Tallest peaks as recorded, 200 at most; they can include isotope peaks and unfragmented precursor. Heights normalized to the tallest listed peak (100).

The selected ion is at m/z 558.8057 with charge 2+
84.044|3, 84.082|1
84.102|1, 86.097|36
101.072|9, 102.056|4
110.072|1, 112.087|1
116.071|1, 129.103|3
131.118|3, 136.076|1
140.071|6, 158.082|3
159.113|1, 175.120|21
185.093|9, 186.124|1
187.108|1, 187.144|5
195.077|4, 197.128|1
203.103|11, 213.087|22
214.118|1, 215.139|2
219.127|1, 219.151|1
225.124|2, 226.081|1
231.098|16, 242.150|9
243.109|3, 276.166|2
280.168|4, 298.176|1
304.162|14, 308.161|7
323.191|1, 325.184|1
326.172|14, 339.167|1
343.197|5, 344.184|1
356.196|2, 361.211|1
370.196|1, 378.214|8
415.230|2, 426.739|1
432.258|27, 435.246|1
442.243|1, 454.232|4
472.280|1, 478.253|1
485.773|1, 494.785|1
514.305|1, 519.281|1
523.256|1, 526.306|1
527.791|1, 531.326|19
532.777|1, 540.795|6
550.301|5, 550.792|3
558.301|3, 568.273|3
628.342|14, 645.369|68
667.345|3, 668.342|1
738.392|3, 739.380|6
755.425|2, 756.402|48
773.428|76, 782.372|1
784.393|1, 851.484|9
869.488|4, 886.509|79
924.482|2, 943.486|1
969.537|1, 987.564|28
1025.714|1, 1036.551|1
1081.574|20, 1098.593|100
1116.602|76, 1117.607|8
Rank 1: ETLQNVKER
Confidence in the match: 99%
Mods: none
Theoretical neutral mass: 1115.5935 Da
Error: +3.0 ppm
Explained intensity: 74%
Backbone bonds with an ion: 8 of 8
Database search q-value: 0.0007
Protein: Vacuolar protein sorting-associated protein 26C (VPS26C, O14972)
Residues: 162-170
Taxon: Homo sapiens
Annotated peaks:
84.04: Imm-E-H2O
84.08: Imm-K-NH3
86.10: Imm-L/I
101.07: Imm-Q
102.06: a1
112.09: Imm-R-NH3
175.12: y1
186.12: int(NV-CO)
187.14: int(TL-CO)
197.13: int(TL-H2O)
203.10: a2
213.09: b2-H2O
214.12: int(NV)
215.14: int(TL)
231.10: b2
242.15: int(LQ)
243.11: int(QN)
304.16: y2
323.19: y5 2+
326.17: b3-H2O
343.20: int(TLQ)
344.18: b3
356.20: int(LQN)
378.21: y6-H2O 2+
415.23: y3-NH3
432.26: y3
435.25: y7-NH3 2+
454.23: b4-H2O
485.77: y8-NH3 2+
514.31: y4-NH3
531.33: y4
568.27: b5-H2O
628.34: y5-NH3
645.37: y5
667.35: b6-H2O
668.34: b6-H2O M+1
756.40: y6-NH3
773.43: y6
869.49: y7-NH3
886.51: y7
924.48: b8-H2O
987.56: y8
1116.60: precursor
1117.61: precursor M+1

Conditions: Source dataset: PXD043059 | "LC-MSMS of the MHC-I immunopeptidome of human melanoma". The sample was taken from Homo sapiens. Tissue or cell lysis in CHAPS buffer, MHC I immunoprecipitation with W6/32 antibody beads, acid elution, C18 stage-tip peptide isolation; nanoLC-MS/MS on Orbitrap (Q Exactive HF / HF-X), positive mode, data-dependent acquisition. Recorded for this sample: extract: MHC class I immunoprecipitated peptides. Which protease was used? None; the peptides were measured undigested.